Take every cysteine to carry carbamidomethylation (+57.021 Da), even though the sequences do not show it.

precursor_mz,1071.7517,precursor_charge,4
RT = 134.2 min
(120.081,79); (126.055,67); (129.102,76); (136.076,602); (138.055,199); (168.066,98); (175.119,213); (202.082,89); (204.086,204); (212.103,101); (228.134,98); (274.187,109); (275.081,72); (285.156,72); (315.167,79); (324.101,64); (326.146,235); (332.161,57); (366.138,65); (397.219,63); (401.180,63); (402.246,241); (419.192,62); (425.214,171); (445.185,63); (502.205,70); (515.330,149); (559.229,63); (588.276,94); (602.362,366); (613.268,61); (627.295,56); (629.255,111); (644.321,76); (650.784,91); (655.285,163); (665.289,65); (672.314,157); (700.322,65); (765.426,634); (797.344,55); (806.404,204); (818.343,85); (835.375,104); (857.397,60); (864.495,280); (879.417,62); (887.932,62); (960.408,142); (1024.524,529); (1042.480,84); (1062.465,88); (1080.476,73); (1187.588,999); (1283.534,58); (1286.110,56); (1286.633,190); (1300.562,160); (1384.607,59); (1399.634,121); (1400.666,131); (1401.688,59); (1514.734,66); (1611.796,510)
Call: VANCGGIYSGTYGVLNSPSFSYTNYPNNVYCVYSLQVR - 0.99
Mass error: +1.1 ppm | Bonds covered: 22 of 37 | Taxon: Mus musculus | Measured neutral mass: 4282.978 Da
Fragment annotation: 175.119 (y_1) | 274.187 (y_2) | 402.246 (y_3) | 515.330 (y_4) | 602.362 (y_5) | 765.426 (y_6) | 864.495 (y_7) | 1024.524 (y_8) | 1187.588 (y_9) | 1514.734 (y_12) | 1611.796 (y_13) | 806.404 (y_13^2+) | 887.932 (y_14^2+) | 1286.110 (y_21^2+) | 285.156 (b_3) | 445.185 (b_4) | 502.205 (b_5) | 559.229 (b_6) | 672.314 (b_7) | 835.375 (b_8) | 1080.476 (b_11) | 1300.562 (b_13) | 1399.634 (b_14) | 879.417 (y_14-17^2+) | 655.285 (b_7-17) | 818.343 (b_8-17) | 1062.465 (b_11-18) | 1283.534 (b_13-17) | 644.321 (a_7) | 202.082 (int(NS)) | 212.103 (int(PN)) | 228.134 (int(LN)) | 275.081 (int(NC)) | 315.167 (int(LNS)) | 324.101 (int(YC)) | 326.146 (int(PNN)) | 332.161 (int(PSF)) | 419.192 (int(SPSF)) | 425.214 (int(PNNV)) | 588.276 (int(PNNVY)) | 120.081 (imm. F) | 136.076 (imm. Y)

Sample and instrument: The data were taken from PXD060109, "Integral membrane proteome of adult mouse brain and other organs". The specimen is from Mus musculus. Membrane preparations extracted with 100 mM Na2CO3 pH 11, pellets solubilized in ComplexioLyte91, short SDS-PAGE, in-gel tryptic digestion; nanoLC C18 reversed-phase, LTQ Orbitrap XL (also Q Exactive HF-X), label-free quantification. Sample conditions: genotype: wild type; material: kidney; extract: integral membrane fraction (carbonate-extracted); time: adult. The protease used was trypsin.